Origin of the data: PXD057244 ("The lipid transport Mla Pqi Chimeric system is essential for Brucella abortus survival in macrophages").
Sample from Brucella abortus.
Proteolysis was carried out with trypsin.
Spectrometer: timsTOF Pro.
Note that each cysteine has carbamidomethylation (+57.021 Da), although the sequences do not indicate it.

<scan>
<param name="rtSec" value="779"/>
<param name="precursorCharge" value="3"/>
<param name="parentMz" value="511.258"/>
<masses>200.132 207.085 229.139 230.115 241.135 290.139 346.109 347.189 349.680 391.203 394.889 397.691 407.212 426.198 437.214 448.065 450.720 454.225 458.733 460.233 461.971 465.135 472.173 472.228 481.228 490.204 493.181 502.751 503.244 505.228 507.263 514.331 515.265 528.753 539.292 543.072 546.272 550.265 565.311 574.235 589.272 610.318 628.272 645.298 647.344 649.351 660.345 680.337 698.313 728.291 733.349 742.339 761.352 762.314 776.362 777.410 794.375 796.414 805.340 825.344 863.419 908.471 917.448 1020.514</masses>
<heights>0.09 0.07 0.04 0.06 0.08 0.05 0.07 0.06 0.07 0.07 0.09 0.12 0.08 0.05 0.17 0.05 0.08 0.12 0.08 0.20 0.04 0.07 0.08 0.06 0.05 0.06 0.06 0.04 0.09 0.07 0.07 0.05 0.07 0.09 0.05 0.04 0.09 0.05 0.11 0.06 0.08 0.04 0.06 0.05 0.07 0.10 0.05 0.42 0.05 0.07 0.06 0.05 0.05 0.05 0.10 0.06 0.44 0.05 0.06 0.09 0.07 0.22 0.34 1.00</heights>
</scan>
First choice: no confident match